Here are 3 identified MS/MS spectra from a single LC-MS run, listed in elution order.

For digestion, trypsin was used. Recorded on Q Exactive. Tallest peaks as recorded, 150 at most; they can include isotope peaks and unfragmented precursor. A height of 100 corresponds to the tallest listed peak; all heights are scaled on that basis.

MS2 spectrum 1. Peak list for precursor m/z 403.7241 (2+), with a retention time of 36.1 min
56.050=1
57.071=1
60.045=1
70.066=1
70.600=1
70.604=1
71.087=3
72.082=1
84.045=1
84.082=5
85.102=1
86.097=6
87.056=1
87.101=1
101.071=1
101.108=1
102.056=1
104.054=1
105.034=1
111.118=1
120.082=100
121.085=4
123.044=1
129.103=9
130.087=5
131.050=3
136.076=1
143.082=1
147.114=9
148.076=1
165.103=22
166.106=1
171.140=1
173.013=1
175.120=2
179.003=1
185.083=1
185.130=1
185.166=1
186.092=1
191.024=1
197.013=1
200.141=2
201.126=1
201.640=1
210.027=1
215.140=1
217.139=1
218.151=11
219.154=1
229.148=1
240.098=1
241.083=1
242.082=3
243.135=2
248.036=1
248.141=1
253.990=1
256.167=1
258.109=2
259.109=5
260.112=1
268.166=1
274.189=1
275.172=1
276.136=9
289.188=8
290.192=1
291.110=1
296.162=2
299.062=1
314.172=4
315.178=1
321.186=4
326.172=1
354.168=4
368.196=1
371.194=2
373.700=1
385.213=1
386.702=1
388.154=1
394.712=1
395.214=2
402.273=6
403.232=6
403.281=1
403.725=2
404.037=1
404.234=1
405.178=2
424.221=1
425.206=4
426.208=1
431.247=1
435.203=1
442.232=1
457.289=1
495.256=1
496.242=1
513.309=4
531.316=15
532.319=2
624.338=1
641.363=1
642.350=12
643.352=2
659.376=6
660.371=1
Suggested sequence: FQELAAK (prob. 0.99)
Molecular formula: C37H59N9O11 | Mass error: +0.3 ppm | Backbone bonds with an ion: 6 of 6 | Order taken from the database: none
Annotation: 120.08 imm(F), 531.32 y5, 642.35 y6-NH3, 218.15 y2, 147.11 y1, 129.10 y1-H2O, 276.14 b2, 289.19 y3, 659.38 y6, 86.10 imm(L/I), 259.11 b2-NH3, 130.09 y1-NH3, 84.08 imm(K-NH3), 321.19 y6-H2O++, 121.09 imm(F) isotope, 513.31 y5-H2O, 314.17 int(ELA), 296.16 int(ELA-H2O), 532.32 y5 isotope, 243.14 int(EL), 643.35 y6-NH3 isotope, 258.11 int(QE), 200.14 y2-H2O, 403.73 precursor++, 395.21 precursor-NH3++, 371.19 int(QEL), 385.21 int(ELAA), 101.07 imm(Q), 215.14 int(EL-CO), 442.23 int(QELA), 84.05 imm(E-H2O), 641.36 y6-H2O, 102.06 imm(E), 219.15 y2 isotope, 248.14 a2, 185.13 int(LA), 101.11 imm(K), 290.19 y3 isotope, 201.13 y2-NH3, 260.11 b2-NH3 isotope, 240.10 int(QE-H2O), 315.18 int(ELA) isotope, 256.17 int(LAA), 388.15 b3-NH3, 143.08 int(AA), 201.64 y4++, 87.10 imm(L/I) isotope

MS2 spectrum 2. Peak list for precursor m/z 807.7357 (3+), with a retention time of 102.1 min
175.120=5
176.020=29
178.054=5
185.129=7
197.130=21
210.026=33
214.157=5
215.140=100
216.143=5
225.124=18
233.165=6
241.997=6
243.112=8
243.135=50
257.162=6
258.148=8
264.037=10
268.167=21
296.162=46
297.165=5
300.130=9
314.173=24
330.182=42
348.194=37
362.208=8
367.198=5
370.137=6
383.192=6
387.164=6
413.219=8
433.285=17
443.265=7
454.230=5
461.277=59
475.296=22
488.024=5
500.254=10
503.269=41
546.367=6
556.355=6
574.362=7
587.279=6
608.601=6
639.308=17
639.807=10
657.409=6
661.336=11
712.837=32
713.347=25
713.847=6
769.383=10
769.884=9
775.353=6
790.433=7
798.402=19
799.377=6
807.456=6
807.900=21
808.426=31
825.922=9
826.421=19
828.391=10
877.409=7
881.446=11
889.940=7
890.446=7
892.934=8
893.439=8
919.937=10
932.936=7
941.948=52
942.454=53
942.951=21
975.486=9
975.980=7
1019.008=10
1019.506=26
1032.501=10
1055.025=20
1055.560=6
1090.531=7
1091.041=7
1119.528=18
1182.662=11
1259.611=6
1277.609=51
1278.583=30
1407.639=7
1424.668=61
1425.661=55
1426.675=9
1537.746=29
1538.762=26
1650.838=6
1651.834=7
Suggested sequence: ELAASGNQLIFGTSFSHGTPMQK (prob. 0.99)
Molecular formula: C106H165N29O34S | Mass error: +2.4 ppm | Backbone bonds with an ion: 14 of 22 | Order taken from the database: E1-L2, G6-N7, G12-T13, F15-S16, G18-T19, P20-K23
Annotation: 215.14 a2, 1424.67 y13, 1425.66 y13 isotope, 1277.61 y12, 243.14 b2, 296.16 b3-H2O, 503.27 y4, 712.84 y13++, 1537.75 y14, 1538.76 y14 isotope, 314.17 b3, 798.40 y7, 1119.53 y10, 225.12 b2-H2O, 639.31 y12++, 881.45 y16-NH3++, 661.34 y6, 769.38 y14++, 1019.01 y19++, 639.81 y12++ isotope, 1032.50 y9, 1426.68 y13 2nd isotope, 975.49 y18++, 769.88 y14++ isotope, 825.92 y15++, 300.13 int(GNQ), 413.22 int(GNQL), 258.15 y2-NH3, 243.11 int(NQ), 1651.83 y15 isotope, 975.98 y18++ isotope, 890.45 y16++ isotope, 185.13 int(LA), 889.94 y16++, 1407.64 y13-NH3, 387.16 int(SGNQ), 1259.61 y12-H2O, 1650.84 y15, 257.16 y2-H2O, 587.28 y5-NH3, 297.17 b3-H2O isotope, 367.20 b4-H2O, 454.23 b5-H2O, 216.14 a2 isotope

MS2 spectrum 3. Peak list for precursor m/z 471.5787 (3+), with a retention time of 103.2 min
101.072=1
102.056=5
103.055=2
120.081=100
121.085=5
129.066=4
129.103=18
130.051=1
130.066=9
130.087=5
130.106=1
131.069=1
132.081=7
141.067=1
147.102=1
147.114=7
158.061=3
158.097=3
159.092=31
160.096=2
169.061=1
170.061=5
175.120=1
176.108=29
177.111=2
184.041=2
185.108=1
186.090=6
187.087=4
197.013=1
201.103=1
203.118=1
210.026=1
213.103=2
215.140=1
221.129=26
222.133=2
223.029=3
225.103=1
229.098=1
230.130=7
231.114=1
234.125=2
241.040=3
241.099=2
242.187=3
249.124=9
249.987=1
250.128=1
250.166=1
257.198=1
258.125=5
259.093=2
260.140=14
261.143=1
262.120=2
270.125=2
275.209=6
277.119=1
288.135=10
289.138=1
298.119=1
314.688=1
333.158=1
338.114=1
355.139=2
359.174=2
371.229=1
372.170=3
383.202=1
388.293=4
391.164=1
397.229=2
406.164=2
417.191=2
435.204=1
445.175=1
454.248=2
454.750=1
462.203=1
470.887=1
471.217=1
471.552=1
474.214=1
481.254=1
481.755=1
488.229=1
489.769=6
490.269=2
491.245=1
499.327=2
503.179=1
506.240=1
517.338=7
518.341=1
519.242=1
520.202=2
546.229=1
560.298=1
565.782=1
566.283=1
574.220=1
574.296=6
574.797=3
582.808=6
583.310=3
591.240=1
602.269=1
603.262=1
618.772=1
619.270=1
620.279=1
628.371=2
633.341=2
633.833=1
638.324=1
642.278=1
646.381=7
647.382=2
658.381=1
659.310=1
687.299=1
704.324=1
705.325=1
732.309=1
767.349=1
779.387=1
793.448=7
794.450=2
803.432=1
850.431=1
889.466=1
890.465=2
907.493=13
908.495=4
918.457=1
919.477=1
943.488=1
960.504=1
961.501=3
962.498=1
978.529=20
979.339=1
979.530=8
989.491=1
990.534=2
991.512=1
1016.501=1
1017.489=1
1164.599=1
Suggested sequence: FTWANFEELKK (prob. 0.99)
Molecular formula: C68H97N15O18 | Mass error: +0.5 ppm | Backbone bonds with an ion: 9 of 10 | Order taken from the database: F1-T2
Annotation: 120.08 imm(F), 159.09 imm(W), 221.13 a2, 978.53 y8, 129.10 y1-H2O, 260.14 int(TW-CO), 907.49 y7, 288.14 int(TW), 249.12 b2, 979.53 y8 isotope, 793.45 y6, 230.13 int(WA-CO), 517.34 y4, 646.38 y5, 147.11 y1, 275.21 y2, 574.30 y9-NH3++, 582.81 y9++, 489.77 y8++, 102.06 imm(E), 130.09 y1-NH3, 121.09 imm(F) isotope, 258.13 int(WA), 908.50 y7 isotope, 388.29 y3, 961.50 y8-NH3, 242.19 int(LK), 583.31 y9++ isotope, 372.17 int(WAN), 574.80 y9-NH3++ isotope, 890.47 y7-NH3, 406.16 int(FEE), 499.33 y4-H2O, 628.37 y5-H2O, 417.19 b3-H2O, 520.20 int(NFEE), 160.10 imm(W) isotope, 454.25 y7++, 794.45 y6 isotope, 222.13 a2 isotope, 270.13 int(TW-H2O), 490.27 y8++ isotope, 359.17 int(TWA), 234.13 int(NF-CO), 397.23 y6++, 647.38 y5 isotope, 262.12 int(NF), 259.09 int(EE), 261.14 int(TW-CO) isotope, 277.12 int(FE), 231.11 b2-H2O, 462.20 int(ANFE), 602.27 b5-H2O, 481.25 y8-NH3++, 257.20 y2-H2O, 518.34 y4 isotope, 391.16 int(NFE), 506.24 b4, 250.17 y4-H2O++, 314.69 y5-H2O++, 289.14 int(TW) isotope, 488.23 b4-H2O, 435.20 b3, 603.26 b5-NH3, 371.23 int(ELK), 481.76 y8-NH3++ isotope, 962.50 y8-NH3 isotope, 250.13 b2 isotope, 333.16 int(ANF), 767.35 b6, 454.75 y7++ isotope